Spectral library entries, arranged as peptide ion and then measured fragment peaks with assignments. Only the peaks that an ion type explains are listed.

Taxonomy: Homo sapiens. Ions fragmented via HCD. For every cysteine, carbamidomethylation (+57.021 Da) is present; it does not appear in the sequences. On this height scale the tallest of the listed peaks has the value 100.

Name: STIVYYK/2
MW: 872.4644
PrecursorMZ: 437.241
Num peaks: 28
129.103 12 y(1)-H2O
130.087 8 y(1)-NH3
136.076 10 imm. Y
147.113 18 y(1)
161.093 38 a(2)
171.077 7 b(2)-H2O
185.166 13 int(IV-CO)
187.145 9 int(TI-CO)
189.088 39 b(2)
197.129 6 int(TI-H2O)
213.161 10 int(IV)
215.140 3 int(TI)
235.145 5 int(VY-CO)
263.140 8 int(VY)
284.162 27 b(3)-H2O
292.167 5 y(2)-H2O
299.140 8 int(YY-CO)
302.173 5 b(3)
310.177 42 y(2)
327.136 4 int(YY)
376.225 13 int(IVY)
383.230 2 b(4)-H2O
426.205 2 int(VYY)
428.235 4 parent-H2O++
473.242 57 y(3)
572.311 79 y(4)
685.395 100 y(5)
786.440 4 y(6)
Certainty: very high

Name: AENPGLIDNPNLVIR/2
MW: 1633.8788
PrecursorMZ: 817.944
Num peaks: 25
102.055 10 imm. E
155.082 34 int(PG)
173.092 20 a(2)
175.119 60 y(1)
201.087 35 b(2)
212.103 17 int(NP)
244.093 8 int(EN)
268.165 40 int(PGL)
269.125 13 int(NPG)
288.202 14 y(2)
315.131 19 b(3)
387.270 10 y(3)
452.177 14 b(5)-NH3
496.278 16 int(PGLID)
565.265 11 b(6)-NH3
582.288 10 b(6)
660.885 54 y(12)++
711.452 62 y(6)
809.427 8 parent-NH3++
825.495 70 y(7)
940.522 100 y(8)
1053.606 86 y(9)
1166.690 27 y(10)
1223.719 31 y(11)
1320.768 47 y(12)
Certainty: very high

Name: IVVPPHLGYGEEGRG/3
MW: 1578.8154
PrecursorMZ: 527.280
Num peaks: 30
110.073 8 imm. H
136.077 2 imm. Y
143.119 24 int(LG-CO)
169.135 11 int(VP-CO)
171.115 9 int(LG)
171.151 20 int(VV-CO)
185.167 61 a(2)
197.130 7 int(VP)
199.146 6 int(VV)
213.162 45 b(2)
223.157 5 int(HL-CO)
232.143 3 y(2)
235.121 9 int(PH)
251.153 6 int(HL)
289.164 7 y(3)
418.206 3 y(4)
431.246 3 int(VPPH)
445.261 5 int(PPHL)
537.757 28 y(10)++
586.285 22 y(11)++
604.275 6 y(6)
625.808 5 y(12)-H2O++
626.299 4 y(12)-NH3++
634.811 100 y(12)++
684.348 9 y(13)++
767.339 8 y(7)
824.360 28 y(8)
937.446 21 y(9)
1074.505 8 y(10)
1171.559 26 y(11)
Certainty: high

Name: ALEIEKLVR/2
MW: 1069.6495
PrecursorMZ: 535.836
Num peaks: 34
157.135 96 a(2)
158.094 2 y(1)-NH3
175.120 24 y(1)
185.130 69 b(2)
215.141 15 int(LE-CO)
225.125 3 int(LE-H2O)
240.136 6 int(EK-H2O)
243.136 13 int(LE)
258.147 2 int(EK)
274.190 11 y(2)
286.179 2 a(3)
313.706 2 y(5)-H2O++
314.174 40 b(3)
322.711 2 y(5)++
371.232 2 int(IEK)
379.253 15 y(6)++
387.275 20 y(3)
399.265 3 a(4)
427.259 5 b(4)
434.770 38 y(7)-H2O++
443.775 36 y(7)++
498.347 2 y(4)-NH3
500.319 27 y(8)++
515.371 42 y(4)
526.832 4 parent-H2O++
556.301 2 b(5)
626.405 4 y(5)-H2O
644.415 80 y(5)
740.477 2 y(6)-NH3
757.499 73 y(6)
797.483 3 b(7)
868.532 13 y(7)-H2O
886.543 100 y(7)
999.627 3 y(8)
Certainty: very high

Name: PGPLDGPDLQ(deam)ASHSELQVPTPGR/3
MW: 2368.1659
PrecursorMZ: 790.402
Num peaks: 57
110.073 13 imm. H
127.088 7 a(2)
155.083 19 b(2)
183.151 13 int(PL-CO)
211.146 6 int(PL)
252.136 9 b(3)
270.111 4 int(DGP)
312.168 6 y(3)-NH3
326.174 15 int(PLD)
329.196 15 y(3)
337.226 15 a(4)
365.221 13 b(4)
383.195 12 int(GPLD)
430.242 4 y(4)
462.237 5 b(5)-H2O
480.249 61 b(5)
509.288 7 y(5)-H2O
527.298 100 y(5)
595.280 4 int(PLDGPD)
610.829 8 y(11)++
626.368 26 y(6)
634.802 4 b(13)-H2O++
643.811 4 b(13)++
644.310 5 b(13)++ iso1
687.329 6 b(14)++
689.865 5 y(13)++
739.044 18 y(21)+++
742.843 7 b(15)-H2O++
749.351 9 b(8)
751.849 11 b(15)++
754.430 24 y(7)
758.050 5 y(22)+++
784.400 13 parent-H2O+++
808.390 9 b(16)++
810.929 8 y(15)++
863.415 5 b(17)-H2O++
867.512 20 y(8)
872.418 16 b(17)++
908.457 5 y(17)-NH3++
916.972 12 y(17)++
921.954 10 b(18)++
936.474 6 y(18)-H2O++
936.974 8 y(18)-NH3++
945.479 50 y(18)++
993.986 5 y(19)-H2O++
994.485 7 y(19)-NH3++
996.554 16 y(9)
1002.995 30 y(19)++
1059.538 7 y(20)++
1083.588 30 y(10)
1108.057 5 y(21)++
1131.547 4 b(12)-H2O
1136.566 10 y(22)++
1149.548 5 b(12)
1220.644 7 y(11)
1307.671 9 y(12)
1378.715 5 y(13)
Certainty: very high